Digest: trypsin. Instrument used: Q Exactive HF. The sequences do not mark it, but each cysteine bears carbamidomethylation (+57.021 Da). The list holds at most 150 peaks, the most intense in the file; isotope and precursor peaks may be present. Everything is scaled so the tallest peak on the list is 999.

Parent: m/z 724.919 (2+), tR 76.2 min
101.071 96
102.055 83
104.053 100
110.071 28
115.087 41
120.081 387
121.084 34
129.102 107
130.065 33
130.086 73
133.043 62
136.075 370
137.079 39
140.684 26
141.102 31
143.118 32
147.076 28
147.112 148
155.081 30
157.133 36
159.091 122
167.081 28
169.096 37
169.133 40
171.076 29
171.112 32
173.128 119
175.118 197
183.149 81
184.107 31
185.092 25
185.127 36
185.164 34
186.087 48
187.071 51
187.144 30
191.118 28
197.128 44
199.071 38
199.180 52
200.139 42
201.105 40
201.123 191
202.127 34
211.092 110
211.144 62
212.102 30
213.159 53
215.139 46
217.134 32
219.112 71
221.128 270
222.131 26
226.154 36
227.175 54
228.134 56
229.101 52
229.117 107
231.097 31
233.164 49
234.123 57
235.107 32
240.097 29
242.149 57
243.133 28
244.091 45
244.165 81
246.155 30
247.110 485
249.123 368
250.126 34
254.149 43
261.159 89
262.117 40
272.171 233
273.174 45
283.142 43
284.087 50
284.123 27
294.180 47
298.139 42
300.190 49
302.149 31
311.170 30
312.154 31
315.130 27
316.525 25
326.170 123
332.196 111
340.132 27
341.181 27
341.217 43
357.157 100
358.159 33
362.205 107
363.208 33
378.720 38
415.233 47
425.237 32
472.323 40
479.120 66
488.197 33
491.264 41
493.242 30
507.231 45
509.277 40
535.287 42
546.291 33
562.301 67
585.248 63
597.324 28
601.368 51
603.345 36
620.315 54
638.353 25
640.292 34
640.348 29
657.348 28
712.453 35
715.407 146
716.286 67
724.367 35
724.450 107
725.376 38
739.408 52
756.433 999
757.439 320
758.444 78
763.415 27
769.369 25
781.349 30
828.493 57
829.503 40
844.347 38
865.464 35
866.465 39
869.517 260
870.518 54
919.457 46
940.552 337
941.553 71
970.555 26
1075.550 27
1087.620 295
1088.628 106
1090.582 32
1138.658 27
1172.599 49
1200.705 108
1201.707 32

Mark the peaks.
- 756.43: y7
- 120.08: immonium F
- 249.12: b2
- 940.55: y9
- 757.44: y7 isotope
- 1087.62: y10
- 221.13: a2
- 869.52: y8
- 175.12: y1
- 332.20: internal-LFA
- 1200.71: y11
- 362.21: b3
- 1088.63: y10 isotope
- 758.44: y7 2nd isotope
- 941.55: y9 isotope
- 562.30: b5-H2O
- 870.52: y8 isotope
- 739.41: y7-NH3
- 491.26: b4-H2O
- 509.28: b4
- 378.72: y7++
- 250.13: b2 isotope
- 121.08: immonium F isotope
- 363.21: b3 isotope
- 1201.71: y11 isotope
- 222.13: a2 isotope

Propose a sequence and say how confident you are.
TFLFALPLSNLGR
Estimated confidence: secure, 99%